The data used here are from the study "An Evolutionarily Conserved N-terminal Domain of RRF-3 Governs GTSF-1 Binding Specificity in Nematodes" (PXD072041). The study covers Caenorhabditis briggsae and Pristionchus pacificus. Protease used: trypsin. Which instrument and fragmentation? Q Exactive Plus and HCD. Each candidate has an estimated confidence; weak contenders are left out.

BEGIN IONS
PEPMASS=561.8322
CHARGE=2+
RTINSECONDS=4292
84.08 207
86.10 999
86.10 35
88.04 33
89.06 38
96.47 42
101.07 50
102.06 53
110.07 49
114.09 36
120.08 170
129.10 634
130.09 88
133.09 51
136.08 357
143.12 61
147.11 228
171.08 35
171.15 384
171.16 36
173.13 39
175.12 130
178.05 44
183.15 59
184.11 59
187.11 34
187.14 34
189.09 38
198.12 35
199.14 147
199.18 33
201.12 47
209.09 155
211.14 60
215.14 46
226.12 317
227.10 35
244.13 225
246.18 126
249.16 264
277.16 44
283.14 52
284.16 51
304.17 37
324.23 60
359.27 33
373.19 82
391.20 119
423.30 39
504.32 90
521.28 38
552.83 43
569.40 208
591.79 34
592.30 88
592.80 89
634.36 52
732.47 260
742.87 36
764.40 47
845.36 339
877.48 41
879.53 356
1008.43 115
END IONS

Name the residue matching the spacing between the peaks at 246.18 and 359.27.
The difference is 113.09, which corresponds to leucine or isoleucine (L/I), residue mass 113.08.

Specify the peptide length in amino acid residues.
9 residues long.

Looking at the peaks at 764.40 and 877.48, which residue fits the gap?
With a residue mass of 113.08, leucine or isoleucine (L/I) matches the gap of 113.08.

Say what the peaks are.
ion	m/z
y1	147.11
y2	246.18
y3	359.27
y5	569.40
y6	732.47
y7	879.53
y8++	504.32
b2	244.13
b3	391.20
b6	764.40
b7	877.48
y1-H2O	129.10
y1-NH3	130.09
b2-H2O	226.12
b2-NH3	227.10
b3-H2O	373.19
a1	88.04
precursor-H2O++	552.83
PL-CO internal	183.15
PL internal	211.14
PLI internal	324.23
PLIV internal	423.30
FYPL internal	521.28
imm K-NH3	84.08
imm L/I	86.10
imm F	120.08
imm Y	136.08

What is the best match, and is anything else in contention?
DKFYPLIVK
Assignment confidence: 99%

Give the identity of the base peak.
m/z 86.10, ion imm L/I, the immonium ion of leucine or isoleucine.